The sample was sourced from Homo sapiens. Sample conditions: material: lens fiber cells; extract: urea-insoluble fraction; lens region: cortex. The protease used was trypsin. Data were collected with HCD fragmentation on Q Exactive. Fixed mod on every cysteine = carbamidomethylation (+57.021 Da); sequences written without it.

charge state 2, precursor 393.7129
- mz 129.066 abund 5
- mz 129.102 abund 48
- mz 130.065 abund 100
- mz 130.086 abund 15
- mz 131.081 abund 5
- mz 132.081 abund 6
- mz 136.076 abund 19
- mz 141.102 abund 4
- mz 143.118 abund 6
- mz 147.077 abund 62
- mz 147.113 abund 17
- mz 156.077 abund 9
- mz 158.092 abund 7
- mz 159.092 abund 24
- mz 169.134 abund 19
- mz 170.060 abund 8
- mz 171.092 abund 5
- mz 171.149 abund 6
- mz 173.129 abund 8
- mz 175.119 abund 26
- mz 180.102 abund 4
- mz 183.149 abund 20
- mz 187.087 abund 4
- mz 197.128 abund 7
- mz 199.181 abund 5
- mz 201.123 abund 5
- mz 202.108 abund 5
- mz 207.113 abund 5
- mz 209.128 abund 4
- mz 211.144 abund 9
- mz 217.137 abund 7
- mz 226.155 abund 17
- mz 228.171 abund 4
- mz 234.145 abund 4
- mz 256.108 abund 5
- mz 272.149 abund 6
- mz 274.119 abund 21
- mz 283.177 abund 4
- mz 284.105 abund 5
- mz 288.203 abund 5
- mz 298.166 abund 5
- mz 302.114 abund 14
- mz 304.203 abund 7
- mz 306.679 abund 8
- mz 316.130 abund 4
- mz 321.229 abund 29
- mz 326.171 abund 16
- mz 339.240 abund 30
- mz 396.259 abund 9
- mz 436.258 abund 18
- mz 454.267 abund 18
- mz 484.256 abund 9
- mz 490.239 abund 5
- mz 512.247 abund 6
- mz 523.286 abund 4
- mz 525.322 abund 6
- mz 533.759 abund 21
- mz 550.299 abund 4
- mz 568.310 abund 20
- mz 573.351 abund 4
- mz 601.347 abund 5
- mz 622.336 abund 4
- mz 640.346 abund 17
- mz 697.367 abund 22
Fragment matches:
* 147.077 = y2
* 226.155 = b2
* 339.240 = b3
* 454.267 = b4
* 640.346 = b5
* 697.367 = b6
* 129.066 = y2-H2O
* 209.128 = b2-NH3
* 321.229 = b3-H2O
* 436.258 = b4-H2O
* 622.336 = b5-H2O
* 326.171 = internal PID
* 512.247 = internal PIDW
* 159.092 = imm W
Suggested sequence: KPIDWGA 95%
Molecular formula: C37H55N9O10; Calculated mass: 785.4072 Da; Share of listed intensity explained: 33%; Bond coverage: 5 of 6; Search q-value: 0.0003; Taxon: Homo sapiens; Precursor neutral mass: 785.411 Da; Specificity: one end was not made by the enzyme; Order taken from the database: K1-P2